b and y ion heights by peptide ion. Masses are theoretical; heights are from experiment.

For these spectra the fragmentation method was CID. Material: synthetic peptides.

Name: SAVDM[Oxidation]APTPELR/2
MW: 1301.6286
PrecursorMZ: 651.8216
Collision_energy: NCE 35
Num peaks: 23
258.145 3 b(3)
288.203 6 y(2)
373.172 5 b(4)
392.222 2 y(7)^2
417.246 2 y(3)
465.739 3 y(8)^2
514.298 43 y(4)
520.207 13 b(5)
523.253 11 y(9)^2
572.787 41 y(10)^2
591.244 44 b(6)
608.306 2 y(11)^2
615.346 8 y(5)
688.297 2 b(7)
712.399 100 y(6)
783.436 25 y(7)
789.345 22 b(8)
886.398 1 b(9)
930.471 14 y(8)
1015.440 6 b(10)
1045.498 16 y(9)
1128.524 6 b(11)
1144.567 2 y(10)

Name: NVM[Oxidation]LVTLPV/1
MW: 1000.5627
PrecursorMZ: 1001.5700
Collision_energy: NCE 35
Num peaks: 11
328.223 1 y(3)
361.154 1 b(3)
429.271 1 y(4)
474.238 2 b(4)
528.339 1 y(5)
573.307 6 b(5)
641.423 1 y(6)
674.354 6 b(6)
787.438 100 b(7)
884.491 1 b(8)
887.527 1 y(8)

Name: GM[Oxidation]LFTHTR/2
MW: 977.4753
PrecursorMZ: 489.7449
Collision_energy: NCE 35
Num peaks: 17
175.119 12 y(1)
205.064 21 b(2)
276.167 24 y(2)
318.148 23 b(3)
331.174 5 y(5)^2
352.165 1 b(6)^2
387.716 32 y(6)^2
413.226 19 y(3)
461.234 100 y(7)^2
465.217 20 b(4)
514.273 58 y(4)
566.264 14 b(5)
661.342 79 y(5)
703.323 15 b(6)
774.426 58 y(6)
804.371 8 b(7)
921.461 1 y(7)

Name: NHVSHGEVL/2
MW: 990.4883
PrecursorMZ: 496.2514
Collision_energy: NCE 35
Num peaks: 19
231.170 7 y(2)
252.109 9 b(2)
288.138 1 b(5)^2
316.649 1 b(6)^2
351.178 4 b(3)
360.213 1 y(3)
381.170 49 b(7)^2
417.234 30 y(4)
430.704 100 b(8)^2
438.210 1 b(4)
439.230 6 y(8)^2
554.293 1 y(5)
575.268 3 b(5)
632.290 1 b(6)
641.325 5 y(6)
740.394 9 y(7)
761.333 15 b(7)
860.401 4 b(8)
877.453 1 y(8)

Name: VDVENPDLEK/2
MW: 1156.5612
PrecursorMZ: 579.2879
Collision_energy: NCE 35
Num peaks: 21
215.103 22 b(2)
276.155 6 y(2)
301.163 1 y(5)^2
314.171 19 b(3)
358.185 1 y(6)^2
389.239 7 y(3)
422.706 1 y(7)^2
443.214 27 b(4)
472.240 56 y(8)^2
504.266 3 y(4)
529.754 7 y(9)^2
557.257 37 b(5)
601.319 81 y(5)
654.309 1 b(6)
715.362 100 y(6)
769.336 4 b(7)
844.405 82 y(7)
882.420 5 b(8)
943.473 78 y(8)
1011.463 7 b(9)
1058.500 16 y(9)

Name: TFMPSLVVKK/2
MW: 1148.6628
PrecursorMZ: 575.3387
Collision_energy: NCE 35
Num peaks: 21
249.123 31 b(2)
275.208 2 y(2)
337.234 1 y(6)^2
374.276 2 y(3)
380.164 5 b(3)
385.760 5 y(7)^2
451.281 45 y(8)^2
473.345 2 y(4)
477.217 1 b(4)
502.286 1 b(9)^2
524.815 4 y(9)^2
564.249 1 b(5)
586.429 1 y(5)
673.461 4 y(6)
677.333 1 b(6)
770.513 100 y(7)
776.401 2 b(7)
875.470 2 b(8)
901.554 41 y(8)
1003.565 1 b(9)
1048.622 1 y(9)